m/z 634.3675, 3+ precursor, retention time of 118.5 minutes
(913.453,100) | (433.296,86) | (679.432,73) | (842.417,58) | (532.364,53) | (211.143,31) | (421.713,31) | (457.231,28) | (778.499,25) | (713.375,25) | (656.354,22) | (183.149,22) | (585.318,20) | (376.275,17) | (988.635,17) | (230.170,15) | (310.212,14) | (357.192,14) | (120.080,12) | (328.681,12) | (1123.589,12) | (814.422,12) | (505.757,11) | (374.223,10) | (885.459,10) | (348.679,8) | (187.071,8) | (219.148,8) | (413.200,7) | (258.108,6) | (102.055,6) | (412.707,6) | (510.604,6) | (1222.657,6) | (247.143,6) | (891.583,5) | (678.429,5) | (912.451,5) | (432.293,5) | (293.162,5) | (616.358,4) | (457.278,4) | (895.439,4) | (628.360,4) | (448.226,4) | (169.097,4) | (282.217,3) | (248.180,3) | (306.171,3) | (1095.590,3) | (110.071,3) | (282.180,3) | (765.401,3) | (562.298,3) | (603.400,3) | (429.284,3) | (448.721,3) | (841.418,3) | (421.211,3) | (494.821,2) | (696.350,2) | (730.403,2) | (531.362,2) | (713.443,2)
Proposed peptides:
1) [+229.1629]-GSPNAGEAPLVFVGK[+229.1629]	99%
PTMs: a TMT 6/10/11-plex tag on the N-terminus and a TMT 6/10/11-plex tag on K15
Calculated monoisotopic mass: 1900.0824 Da
Bonds covered: 12 of 14
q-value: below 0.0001
Peak assignments: 913.453: b8 | 433.296: y2 | 679.432: y4 | 842.417: b7 | 532.364: y3 | 211.143: int. PL | 778.499: y5 | 713.375: b6 | 656.354: b5 | 183.149: int. PL-CO | 585.318: b4 | 376.275: y1 | 988.635: y7 | 230.170: cleaved tag | 310.212: int. PLV | 120.080: imm(F) | 1123.589: b10 | 814.422: a7 | 374.223: b2 | 885.459: a8 | 187.071: int. GE | 219.148: int. VF-CO | 258.108: int. AGE | 102.055: imm(E) | 1222.657: b11 | 247.143: int. VF | 891.583: y6 | 457.278: int. PLVF | 895.439: b8-H2O | 628.360: precursor-H2O(3+) | 169.097: int. AP | 1095.590: a10 | 282.180: int. APL | 494.821: y7(2+) | 696.350: b6-NH3

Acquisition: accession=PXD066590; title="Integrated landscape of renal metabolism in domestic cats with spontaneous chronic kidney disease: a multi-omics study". Sample: Felis catus. Experimental condition: material: kidney cortex. Proteolysis: trypsin. The peptides were measured on Orbitrap Fusion Lumos.